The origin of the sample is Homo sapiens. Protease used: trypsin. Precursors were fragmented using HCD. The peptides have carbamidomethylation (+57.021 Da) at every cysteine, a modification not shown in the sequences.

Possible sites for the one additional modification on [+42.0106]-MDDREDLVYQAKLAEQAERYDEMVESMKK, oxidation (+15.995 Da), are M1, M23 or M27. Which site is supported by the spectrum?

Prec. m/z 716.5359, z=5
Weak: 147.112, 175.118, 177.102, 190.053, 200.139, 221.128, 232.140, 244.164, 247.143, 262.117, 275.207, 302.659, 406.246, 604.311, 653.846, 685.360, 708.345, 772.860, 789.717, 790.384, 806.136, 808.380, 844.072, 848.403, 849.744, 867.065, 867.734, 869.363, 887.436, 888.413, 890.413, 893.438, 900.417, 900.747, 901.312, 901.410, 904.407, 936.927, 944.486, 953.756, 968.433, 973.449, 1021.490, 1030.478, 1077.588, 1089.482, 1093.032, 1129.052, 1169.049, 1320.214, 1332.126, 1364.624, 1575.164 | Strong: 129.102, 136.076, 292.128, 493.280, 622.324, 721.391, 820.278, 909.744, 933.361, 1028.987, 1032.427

It sits on M1: [+42.0106]-M[+15.9949]DDREDLVYQAKLAEQAERYDEMVESMKK. b6 at 820.278, b7 at 933.361 and b8 at 1032.427: consistent with M1, not with M23. y5 at 622.324, b7 at 933.361 and b8 at 1032.427 can be matched with the modification on M1, but not with it on M27.

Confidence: high, 99%
Peak identities:
129.102 → y1-H2O
933.361 → b7
136.076 → imm Y
1032.427 → b8
622.324 → y5
820.278 → b6
493.280 → y4
1028.987 → y17++
909.744 → b22+++
292.128 → internal YQ
721.391 → y6
190.053 → b1
275.207 → y2
968.433 → b8-CH4SO
302.659 → y5-H2O++
973.449 → b16-H2O++
200.139 → internal AK
147.112 → y1
936.927 → y15++
406.246 → y3
808.380 → y13++
849.744 → y21+++
1093.032 → y18++
247.143 → y4++
869.363 → b7-CH4SO
772.860 → y12++
604.311 → y5-H2O